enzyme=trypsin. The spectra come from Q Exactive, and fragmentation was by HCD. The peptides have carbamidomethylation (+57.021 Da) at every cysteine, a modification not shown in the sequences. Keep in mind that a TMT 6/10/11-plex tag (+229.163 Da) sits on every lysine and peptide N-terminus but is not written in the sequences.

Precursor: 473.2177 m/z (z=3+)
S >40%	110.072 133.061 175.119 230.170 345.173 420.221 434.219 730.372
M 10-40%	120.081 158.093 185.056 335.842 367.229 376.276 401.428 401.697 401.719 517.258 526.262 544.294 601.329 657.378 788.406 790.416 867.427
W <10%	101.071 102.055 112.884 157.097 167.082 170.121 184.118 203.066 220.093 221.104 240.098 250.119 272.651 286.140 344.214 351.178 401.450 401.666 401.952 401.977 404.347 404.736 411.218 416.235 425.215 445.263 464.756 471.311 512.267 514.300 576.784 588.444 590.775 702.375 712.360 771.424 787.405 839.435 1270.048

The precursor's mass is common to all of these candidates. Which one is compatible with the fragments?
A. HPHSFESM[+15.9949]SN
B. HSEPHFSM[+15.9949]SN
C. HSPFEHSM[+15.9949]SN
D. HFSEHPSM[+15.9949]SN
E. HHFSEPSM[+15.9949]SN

Option D.

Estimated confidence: 99%
Peak annotations:
110.072  H immonium
230.170  tag ion
730.372  b4
434.219  b5++
133.061  y1
867.427  b5
367.229  b1
120.081  F immonium
526.262  b7++
601.329  b3
517.258  b7-H2O++
203.066  y2-NH3
839.435  a5
184.118  b1++
514.300  b2
702.375  a4
712.360  b4-H2O
425.215  b5-H2O++
590.775  b8-H2O++
220.093  y2
102.055  E immonium